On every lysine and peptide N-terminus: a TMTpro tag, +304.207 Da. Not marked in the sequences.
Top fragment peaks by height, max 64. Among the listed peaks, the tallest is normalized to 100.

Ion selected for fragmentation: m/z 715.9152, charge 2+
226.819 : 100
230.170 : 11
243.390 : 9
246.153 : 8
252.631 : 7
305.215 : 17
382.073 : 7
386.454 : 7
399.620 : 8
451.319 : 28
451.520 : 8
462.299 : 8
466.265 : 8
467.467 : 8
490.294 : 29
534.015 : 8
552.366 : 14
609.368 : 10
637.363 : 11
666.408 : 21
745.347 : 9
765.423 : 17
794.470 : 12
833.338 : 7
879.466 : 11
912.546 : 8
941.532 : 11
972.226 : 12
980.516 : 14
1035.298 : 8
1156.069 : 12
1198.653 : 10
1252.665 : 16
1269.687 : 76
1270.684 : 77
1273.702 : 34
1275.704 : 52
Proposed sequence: GQFQNTK
Confidence in the match: high
Modified residues: only the fixed ones | Monoisotopic mass: 1429.8175 Da | Precursor error: -1.1 ppm | Explained intensity: 29% | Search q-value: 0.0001 | Measured neutral mass: 1429.816 Da | Residues the ladder does not order: G1-Q2
Peak annotations:
ion	m/z
b2	490.294
y1	451.319
y3	666.408
b4	765.423
cleaved tag	305.215
b6	980.516
y2	552.366
y4	794.470
y5	941.532
b5	879.466
b3	637.363
a3	609.368
a2	462.299

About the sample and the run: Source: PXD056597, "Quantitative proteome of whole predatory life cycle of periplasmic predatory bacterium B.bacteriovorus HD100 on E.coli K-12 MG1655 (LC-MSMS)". The sample was sourced from Bdellovibrio bacteriovorus HD100. The sample: strain: HD100 and K-12 MG1655; material: cell pellet; genotype: wild type; medium: Ca/HEPES buffer. Enzymatic digestion was performed using trypsin. Analysis was carried out on Orbitrap Fusion Lumos.